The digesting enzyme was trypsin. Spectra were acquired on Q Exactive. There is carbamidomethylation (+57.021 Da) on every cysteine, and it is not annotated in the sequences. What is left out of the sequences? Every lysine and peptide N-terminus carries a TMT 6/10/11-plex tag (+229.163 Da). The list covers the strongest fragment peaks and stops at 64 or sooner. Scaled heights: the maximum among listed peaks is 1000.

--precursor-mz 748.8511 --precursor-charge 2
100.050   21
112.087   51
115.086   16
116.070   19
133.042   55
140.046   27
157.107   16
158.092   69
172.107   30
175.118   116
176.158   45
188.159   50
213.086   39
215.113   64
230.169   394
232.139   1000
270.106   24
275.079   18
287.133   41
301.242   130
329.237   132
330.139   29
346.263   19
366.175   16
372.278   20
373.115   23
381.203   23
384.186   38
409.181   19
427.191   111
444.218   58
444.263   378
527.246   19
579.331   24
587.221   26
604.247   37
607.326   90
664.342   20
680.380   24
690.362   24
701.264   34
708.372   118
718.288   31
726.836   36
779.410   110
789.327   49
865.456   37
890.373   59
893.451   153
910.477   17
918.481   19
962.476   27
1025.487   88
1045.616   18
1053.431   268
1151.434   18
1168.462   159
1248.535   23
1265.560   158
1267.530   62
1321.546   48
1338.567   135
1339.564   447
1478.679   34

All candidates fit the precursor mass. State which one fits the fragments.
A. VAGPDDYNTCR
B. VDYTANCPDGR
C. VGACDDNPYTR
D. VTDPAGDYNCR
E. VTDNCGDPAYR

Answer B: VDYTANCPDGR.

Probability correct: 99%
Identified fragments: {"112.087": "imm(R-NH3)", "133.042": "imm(C(cam))", "157.107": "y1-H2O", "158.092": "y1-NH3", "175.118": "y1", "213.086": "int PD", "215.113": "y2-NH3", "230.169": "whole tag", "232.139": "y2", "270.106": "int PDG", "275.079": "int NC", "287.133": "int TAN", "301.242": "a1", "329.237": "b1", "330.139": "y3-NH3", "373.115": "int CPD", "427.191": "y4-NH3", "444.218": "y4", "444.263": "b2", "579.331": "a3", "587.221": "y5-NH3", "604.247": "y5", "607.326": "b3", "680.380": "a4", "690.362": "b4-H2O", "701.264": "y6-NH3", "708.372": "b4", "718.288": "y6", "779.410": "b5", "789.327": "y7", "865.456": "a6", "890.373": "y8", "893.451": "b6", "1053.431": "y9", "1151.434": "y10-NH3", "1168.462": "y10", "1248.535": "b9-NH3", "1265.560": "b9"}